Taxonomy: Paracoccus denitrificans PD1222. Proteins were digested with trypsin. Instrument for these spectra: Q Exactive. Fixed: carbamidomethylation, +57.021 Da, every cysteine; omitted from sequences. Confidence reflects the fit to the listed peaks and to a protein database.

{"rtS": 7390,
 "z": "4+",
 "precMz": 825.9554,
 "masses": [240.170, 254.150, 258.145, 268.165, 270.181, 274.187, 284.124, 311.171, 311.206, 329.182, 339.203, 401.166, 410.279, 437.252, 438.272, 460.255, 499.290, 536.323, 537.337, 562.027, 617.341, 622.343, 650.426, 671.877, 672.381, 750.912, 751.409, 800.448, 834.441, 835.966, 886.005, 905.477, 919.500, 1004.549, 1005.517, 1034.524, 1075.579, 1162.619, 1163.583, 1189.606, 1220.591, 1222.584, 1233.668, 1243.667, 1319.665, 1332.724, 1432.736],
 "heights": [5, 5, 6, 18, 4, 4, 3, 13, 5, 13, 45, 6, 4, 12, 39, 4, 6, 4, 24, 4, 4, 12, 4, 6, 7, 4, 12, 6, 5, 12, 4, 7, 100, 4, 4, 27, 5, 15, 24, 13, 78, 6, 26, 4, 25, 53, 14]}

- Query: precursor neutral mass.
  3299.792 Da = 4 × (m/z − 1.00728).

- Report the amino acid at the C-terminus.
  The residue is arginine (R).

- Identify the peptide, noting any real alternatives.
  VASAVAGLEAAHGVVPGLAVVLVGEDPASQVYVR
Certainty: confident
Could also be: none close

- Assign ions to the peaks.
  254.150 internal VPG, 258.145 b3, 268.165 internal PGL, 270.181 internal AVV, 274.187 y2, 284.124 internal DPA, 311.171 b4-18, 329.182 b4, 339.203 internal PGLA, 401.166 internal VGED, 437.252 y3, 438.272 internal PGLAV, 460.255 y8^2, 499.290 b6, 536.323 y4, 537.337 internal PGLAVV, 617.341 b14^2, 751.409 y6, 800.448 b18^2, 835.966 b19^2, 919.500 y8, 1034.524 y9, 1075.579 y21-17^2, 1163.583 y10, 1220.591 y11, 1233.668 b14, 1243.667 y25-17^2, 1319.665 y12, 1332.724 b15, 1432.736 y13

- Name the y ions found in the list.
  y2, y3, y4, y6, y8, y9, y10, y11, y12 and y13.

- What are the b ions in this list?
  b3, b4, b6, b14, b15, b18 and b19.

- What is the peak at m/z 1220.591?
  The peak at m/z 1220.591 comes from y11, that is, the last 11 residues (GEDPASQVYVR), charge 1+.